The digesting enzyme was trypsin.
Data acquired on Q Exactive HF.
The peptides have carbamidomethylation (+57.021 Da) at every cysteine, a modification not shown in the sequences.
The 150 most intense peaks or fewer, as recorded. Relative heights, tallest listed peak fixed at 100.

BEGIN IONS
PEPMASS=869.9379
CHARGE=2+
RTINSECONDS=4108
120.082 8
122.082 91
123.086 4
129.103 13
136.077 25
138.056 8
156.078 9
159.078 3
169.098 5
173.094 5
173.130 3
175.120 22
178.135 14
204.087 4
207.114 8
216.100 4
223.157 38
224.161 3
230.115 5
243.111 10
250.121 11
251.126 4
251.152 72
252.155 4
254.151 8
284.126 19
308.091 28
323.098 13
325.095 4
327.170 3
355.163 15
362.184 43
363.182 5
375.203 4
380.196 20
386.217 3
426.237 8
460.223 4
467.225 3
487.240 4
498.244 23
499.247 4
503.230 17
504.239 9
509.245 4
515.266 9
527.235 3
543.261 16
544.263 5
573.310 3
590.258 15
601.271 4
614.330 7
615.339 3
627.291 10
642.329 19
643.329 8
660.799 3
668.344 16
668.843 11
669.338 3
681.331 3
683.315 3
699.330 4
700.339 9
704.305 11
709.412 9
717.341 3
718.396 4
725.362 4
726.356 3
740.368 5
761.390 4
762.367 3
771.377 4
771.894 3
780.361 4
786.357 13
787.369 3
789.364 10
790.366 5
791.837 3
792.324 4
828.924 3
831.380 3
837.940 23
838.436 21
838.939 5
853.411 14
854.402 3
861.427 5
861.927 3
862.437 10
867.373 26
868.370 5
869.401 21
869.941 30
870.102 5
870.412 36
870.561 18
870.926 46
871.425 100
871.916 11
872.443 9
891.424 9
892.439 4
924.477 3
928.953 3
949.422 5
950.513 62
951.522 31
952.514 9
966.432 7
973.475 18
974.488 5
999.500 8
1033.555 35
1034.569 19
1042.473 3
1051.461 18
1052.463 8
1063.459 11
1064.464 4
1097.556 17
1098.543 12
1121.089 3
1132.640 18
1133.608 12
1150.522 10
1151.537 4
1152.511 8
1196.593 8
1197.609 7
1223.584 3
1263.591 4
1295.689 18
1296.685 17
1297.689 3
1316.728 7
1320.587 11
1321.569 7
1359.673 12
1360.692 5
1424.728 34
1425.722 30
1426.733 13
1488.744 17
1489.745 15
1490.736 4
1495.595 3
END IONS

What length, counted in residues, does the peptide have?
Length: 14 residues.

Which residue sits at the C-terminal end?
R = arginine.

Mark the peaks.
175.120  y1
498.244  y4
627.291  y5
740.368  y6
950.513  y8
1097.556  y9
1359.673  y11
1488.744  y12
251.152  b2
380.196  b3
543.261  b4
642.329  b5
789.364  b6
999.500  b8
1033.555  y9-CH4SO
1295.689  y11-CH4SO
1424.728  y12-CH4SO
362.184  b3-H2O
725.362  b6-CH4SO
223.157  a2
515.266  a4
614.330  a5
837.940  p-CH4SO++
861.427  p-NH3++
869.941  p++
136.077  immonium Y
224.161  a2 isotope
252.155  b2 isotope
499.247  y4 isotope
544.263  b4 isotope
615.339  a5 isotope
643.329  b5 isotope
790.366  b6 isotope
838.436  p-CH4SO++ isotope
838.939  p-CH4SO++ 2nd isotope
861.927  p-NH3++ isotope
951.522  y8 isotope
1296.685  y11-CH4SO isotope
1297.689  y11-CH4SO 2nd isotope
1425.722  y12-CH4SO isotope
1426.733  y12-CH4SO 2nd isotope
1489.745  y12 isotope
1490.736  y12 2nd isotope

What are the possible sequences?
HLEYVM(+15.99)PIIEGHER - secure

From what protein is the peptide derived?
Putative vitellogenin-1 (A0A4D5RGV6, Ixodes scapularis), residues 668 to 681 (shared; other genes: 2).

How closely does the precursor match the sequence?
The deviation from the calculated m/z of 869.9327 is +6.0 ppm.

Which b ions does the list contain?
b2, b3, b4, b5, b6 and b8.

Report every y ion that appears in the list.
y1, y4, y5, y6, y8, y9, y11 and y12.